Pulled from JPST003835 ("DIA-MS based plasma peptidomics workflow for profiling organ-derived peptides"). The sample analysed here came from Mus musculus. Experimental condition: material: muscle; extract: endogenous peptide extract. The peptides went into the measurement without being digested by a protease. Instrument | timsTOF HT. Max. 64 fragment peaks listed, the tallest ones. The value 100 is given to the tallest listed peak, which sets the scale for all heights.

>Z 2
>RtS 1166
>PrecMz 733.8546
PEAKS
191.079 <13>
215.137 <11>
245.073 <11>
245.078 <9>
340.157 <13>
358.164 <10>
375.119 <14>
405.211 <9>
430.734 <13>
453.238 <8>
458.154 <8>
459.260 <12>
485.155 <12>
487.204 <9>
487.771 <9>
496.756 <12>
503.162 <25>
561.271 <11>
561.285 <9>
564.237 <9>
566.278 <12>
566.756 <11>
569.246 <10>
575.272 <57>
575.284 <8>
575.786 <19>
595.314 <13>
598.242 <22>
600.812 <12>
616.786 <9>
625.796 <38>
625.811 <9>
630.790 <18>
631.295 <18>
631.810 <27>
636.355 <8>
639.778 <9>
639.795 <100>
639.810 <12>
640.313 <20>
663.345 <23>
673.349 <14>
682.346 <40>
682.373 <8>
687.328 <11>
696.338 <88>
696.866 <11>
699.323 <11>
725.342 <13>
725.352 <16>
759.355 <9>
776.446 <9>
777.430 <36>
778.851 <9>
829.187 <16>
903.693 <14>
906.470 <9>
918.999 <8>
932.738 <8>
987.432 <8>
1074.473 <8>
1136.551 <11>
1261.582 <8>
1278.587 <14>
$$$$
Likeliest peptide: KDKSGFIEEDELG [0.99]
Mods: none
Bond coverage: 6 of 12
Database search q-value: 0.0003
Source protein: Parvalbumin alpha (Pvalb, P32848)
Residues: 53-65
Taxon: Mus musculus
Precursor neutral mass: 1465.695 Da
Order not shown by the fragments: K1-S4, G5-F6, I7-E8, E9-D10
Explained peaks:
405.211,int SGFI
453.238,b(8)++
459.260,b(4)
487.204,int IEED
503.162,int EEDE
566.278,b(10)-H2O++
566.756,b(10)-NH3++
575.272,b(10)++
630.790,b(11)-H2O++
631.295,b(11)-NH3++
639.795,b(11)++
663.345,b(6)
687.328,b(12)-H2O++
696.338,b(12)++
725.342,prec-NH3++
1278.587,b(11)